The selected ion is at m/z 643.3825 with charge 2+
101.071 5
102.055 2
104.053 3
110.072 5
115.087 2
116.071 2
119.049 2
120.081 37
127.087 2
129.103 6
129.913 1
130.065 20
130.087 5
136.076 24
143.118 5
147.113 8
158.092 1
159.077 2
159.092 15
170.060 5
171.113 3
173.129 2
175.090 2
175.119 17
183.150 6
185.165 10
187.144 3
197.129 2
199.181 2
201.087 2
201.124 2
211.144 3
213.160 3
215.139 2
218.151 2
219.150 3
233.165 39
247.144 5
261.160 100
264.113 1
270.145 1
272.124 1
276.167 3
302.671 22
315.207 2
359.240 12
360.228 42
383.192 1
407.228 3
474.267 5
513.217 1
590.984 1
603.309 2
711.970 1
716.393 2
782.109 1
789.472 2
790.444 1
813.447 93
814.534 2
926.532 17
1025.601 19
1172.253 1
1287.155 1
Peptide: IFVIPIEDAIR
Certainty: 99%
Modified residues: none | Molecular formula: C61H100N14O16 | Calculated mass: 1284.7442 Da | Mass error: +4.9 ppm | Matched intensity: 70% | Cleavages seen: 8 of 10 | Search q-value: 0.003 | Precursor neutral mass: 1284.750 Da | Stretches of unproven order: I1-F2, A9-I10
Interpreted peaks: 102.055 [imm(E)], 120.081 [imm(F)], 158.092 [y1-NH3], 175.119 [y1], 183.150 [IP-CO internal], 185.165 [VI-CO internal], 211.144 [IP internal], 213.160 [VI internal], 219.150 [FV-CO internal], 233.165 [a2], 247.144 [FV internal], 261.160 [b2], 359.240 [y3], 360.228 [b3], 407.228 [y7 2+], 474.267 [y4], 603.309 [y5], 716.393 [y6], 813.447 [y7], 926.532 [y8], 1025.601 [y9]

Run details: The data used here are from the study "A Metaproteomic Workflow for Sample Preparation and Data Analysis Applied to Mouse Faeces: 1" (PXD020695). Conditions of this sample: organism: mouse gut metagenome; material: faeces. Cleavage enzyme: trypsin. Setup: Q Exactive HF, HCD.